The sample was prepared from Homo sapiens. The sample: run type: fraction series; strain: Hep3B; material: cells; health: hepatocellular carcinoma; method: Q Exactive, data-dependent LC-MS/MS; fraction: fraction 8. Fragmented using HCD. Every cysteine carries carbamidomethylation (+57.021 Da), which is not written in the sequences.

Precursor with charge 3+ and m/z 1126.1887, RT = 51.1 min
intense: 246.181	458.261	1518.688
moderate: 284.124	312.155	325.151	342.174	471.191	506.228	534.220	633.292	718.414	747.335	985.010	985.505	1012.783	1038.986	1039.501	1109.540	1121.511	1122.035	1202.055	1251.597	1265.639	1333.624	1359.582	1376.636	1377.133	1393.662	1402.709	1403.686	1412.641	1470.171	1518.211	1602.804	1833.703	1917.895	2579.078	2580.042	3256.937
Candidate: NLNPDASYVYYCANETVHGVEFDFIPDVK (confidence 0.90)
Modified residues: only the fixed ones
Theoretical neutral mass: 3375.5394 Da
Protein match: Phosphoserine aminotransferase (PSAT1, Q9Y617)
Organism: Homo sapiens
Neutral mass: 3375.544 Da
Assigned peaks:
246.181,y(2)
458.261,y(4)
718.414,y(6)
1109.540,y(9)
1265.639,y(11)
1402.709,y(12)
1602.804,y(14)
1038.986,y(18) 2+
1202.055,y(20) 2+
1251.597,y(21) 2+
1376.636,y(23) 2+
1518.211,y(26) 2+
342.174,b(3)
325.151,b(3)-NH3
284.124,int PDA
312.155,int PDV
534.220,int PDASY
633.292,int PDASYV
1377.133,y(23) 2+ isotope